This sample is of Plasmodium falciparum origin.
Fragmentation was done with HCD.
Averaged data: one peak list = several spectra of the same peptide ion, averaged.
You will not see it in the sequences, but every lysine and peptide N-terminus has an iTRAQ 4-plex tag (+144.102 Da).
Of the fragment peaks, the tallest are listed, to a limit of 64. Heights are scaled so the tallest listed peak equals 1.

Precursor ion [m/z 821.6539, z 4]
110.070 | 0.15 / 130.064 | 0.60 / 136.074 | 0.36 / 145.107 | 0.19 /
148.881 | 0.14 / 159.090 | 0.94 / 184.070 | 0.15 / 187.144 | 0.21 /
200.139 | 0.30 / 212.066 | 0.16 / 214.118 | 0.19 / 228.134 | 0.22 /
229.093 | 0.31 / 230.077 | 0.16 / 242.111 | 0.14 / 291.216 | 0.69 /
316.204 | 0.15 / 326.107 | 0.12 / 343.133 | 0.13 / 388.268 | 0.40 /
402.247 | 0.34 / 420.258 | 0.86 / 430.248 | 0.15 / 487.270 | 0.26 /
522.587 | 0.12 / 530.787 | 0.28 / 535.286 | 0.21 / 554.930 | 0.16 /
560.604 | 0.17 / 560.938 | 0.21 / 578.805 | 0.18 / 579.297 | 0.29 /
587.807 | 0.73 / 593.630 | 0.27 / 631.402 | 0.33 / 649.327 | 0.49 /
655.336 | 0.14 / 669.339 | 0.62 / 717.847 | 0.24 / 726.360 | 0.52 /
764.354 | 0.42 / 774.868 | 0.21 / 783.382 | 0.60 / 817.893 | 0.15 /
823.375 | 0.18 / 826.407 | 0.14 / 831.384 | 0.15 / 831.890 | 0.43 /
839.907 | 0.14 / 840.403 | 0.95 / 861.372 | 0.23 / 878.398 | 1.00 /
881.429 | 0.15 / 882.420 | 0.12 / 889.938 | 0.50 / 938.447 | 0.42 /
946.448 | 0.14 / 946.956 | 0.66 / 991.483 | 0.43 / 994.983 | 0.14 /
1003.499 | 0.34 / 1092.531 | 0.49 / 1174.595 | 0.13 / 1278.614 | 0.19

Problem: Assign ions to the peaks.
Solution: y1 +K = 291.216, y2 +E = 420.258, y3 +D = 535.286, y4 +N = 649.327, y5 +D = 764.354, y6 +N = 878.398, y7 +I = 991.483, y8 +T = 1092.531, y9 +W = 1278.614, b3 +VKD = 631.402, b3^2 = 316.204, b5^2 +NN = 430.248, b6^2 +N = 487.270, b7^2 +S = 530.787, b8^2 +N = 587.807, b9^2 +Y = 669.339, b10^2 +N = 726.360, b11^2 +N = 783.382, b12^2 +N = 840.403, b13^2 +V = 889.938, b14^2 +N = 946.956, b15^2 +I = 1003.499, y2-H2O = 402.247, y6-NH3 = 861.372, b8-H2O^2 = 578.805, b8-NH3^2 = 579.297, b10-NH3^2 = 717.847, b11-NH3^2 = 774.868, b12-NH3^2 = 831.890, b13-NH3^2 = 881.429, b14-NH3^2 = 938.447, b15-NH3^2 = 994.983, internal NI-CO = 200.139, internal NV = 214.118, internal NI = 228.134, internal NN = 229.093, internal DN = 230.077, internal NNN = 343.133, Imm-Y = 136.074, Imm-W = 159.090, whole tag = 145.107

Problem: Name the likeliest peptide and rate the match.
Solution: VKDNNNSNYNNNVNIWTINDNDEK - 99%